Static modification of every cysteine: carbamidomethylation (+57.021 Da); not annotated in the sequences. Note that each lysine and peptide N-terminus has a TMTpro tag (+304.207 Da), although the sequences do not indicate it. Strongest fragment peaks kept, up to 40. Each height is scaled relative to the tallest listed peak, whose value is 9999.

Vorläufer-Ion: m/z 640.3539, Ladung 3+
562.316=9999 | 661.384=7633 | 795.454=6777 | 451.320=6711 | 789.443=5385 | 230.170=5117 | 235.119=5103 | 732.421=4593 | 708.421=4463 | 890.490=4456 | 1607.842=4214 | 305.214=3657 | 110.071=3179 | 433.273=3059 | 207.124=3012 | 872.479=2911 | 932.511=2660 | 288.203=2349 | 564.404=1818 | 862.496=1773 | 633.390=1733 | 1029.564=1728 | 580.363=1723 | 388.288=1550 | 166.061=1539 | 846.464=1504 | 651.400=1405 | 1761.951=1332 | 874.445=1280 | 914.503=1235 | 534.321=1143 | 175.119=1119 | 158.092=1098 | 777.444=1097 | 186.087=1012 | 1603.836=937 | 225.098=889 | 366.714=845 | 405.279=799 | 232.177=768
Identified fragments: 451.320 y1, 580.363 y2, 651.400 y3, 708.421 y4, 795.454 y5, 932.511 y6, 1029.564 y7, 433.273 b1, 562.316 b2, 661.384 b3, 732.421 b4, 789.443 b5, 890.490 b6, 777.444 y5-H2O, 914.503 y6-H2O, 872.479 b6-H2O, 405.279 a1, 534.321 a2, 633.390 a3, 862.496 a6, 207.124 int PH-CO, 225.098 int HS, 235.119 int PH, 110.071 imm. H, 305.214 tag ion
Peptide call: QEVAGTPHSGAEK - high, 99%
Chemical formula: C70[13C]14H137N19[15N]4O27; Monoisotopic mass: 1918.0405 Da; Share of listed intensity explained: 77%; Protein match: Tyrosine-protein phosphatase non-receptor type 12 (Ptpn12, P35831); Residues: 653-665; Taxon: Mus musculus

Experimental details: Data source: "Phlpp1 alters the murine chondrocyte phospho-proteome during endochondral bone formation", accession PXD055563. The sample material stems from Mus musculus. Sample conditions: material: chondrocytes; extract: total protein (unenriched); fraction: 08. Proteins were proteolysed with trypsin. Acquired on Orbitrap Fusion Lumos.